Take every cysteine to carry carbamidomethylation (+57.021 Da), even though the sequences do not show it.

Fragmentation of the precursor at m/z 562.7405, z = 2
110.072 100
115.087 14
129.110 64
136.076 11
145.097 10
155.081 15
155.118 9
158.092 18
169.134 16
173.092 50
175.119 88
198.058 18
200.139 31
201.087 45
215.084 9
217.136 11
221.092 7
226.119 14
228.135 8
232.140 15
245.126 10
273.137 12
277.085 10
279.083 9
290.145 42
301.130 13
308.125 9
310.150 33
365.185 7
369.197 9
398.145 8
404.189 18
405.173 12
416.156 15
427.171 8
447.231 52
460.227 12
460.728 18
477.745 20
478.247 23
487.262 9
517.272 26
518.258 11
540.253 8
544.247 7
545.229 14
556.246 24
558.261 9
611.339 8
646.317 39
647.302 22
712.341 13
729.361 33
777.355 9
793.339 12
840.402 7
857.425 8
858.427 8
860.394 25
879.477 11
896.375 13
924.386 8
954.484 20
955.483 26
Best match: AEMM[Oxidation]ELNDR
Match probability: 55%
Competing matches: AEM[Oxidation]MELNDR (45%)
Too few site-determining ions to place the modification firmly.
Source protein: Glial fibrillary acidic protein (GFAP, P14136); Residues: 71-79; Organism: Homo sapiens; Precursor neutral mass: 1123.466 Da
Assigned peaks, assuming the first:
  175.119 y1 +R
  290.145 y2 +D
  404.189 y3 +N
  517.272 y4 +L
  646.317 y5 +E
  793.339 y6 +M[Oxidation]
  924.386 y7 +M
  201.087 b2 +AE
  158.092 y1-NH3
  860.394 y7-CH4SO
  173.092 a2

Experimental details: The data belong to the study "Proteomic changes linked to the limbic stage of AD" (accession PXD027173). The sample comes from Homo sapiens. The sample: material: brain tissue, entorhinal cortex; clinical group: Alzheimer's disease (Braak stage III-IV); extract: NAS-d3 chemical acetylation, unenriched peptides (global proteome and acetylome). Proteolytic enzyme: trypsin. Recorded with HCD fragmentation (instrument: Q Exactive HF).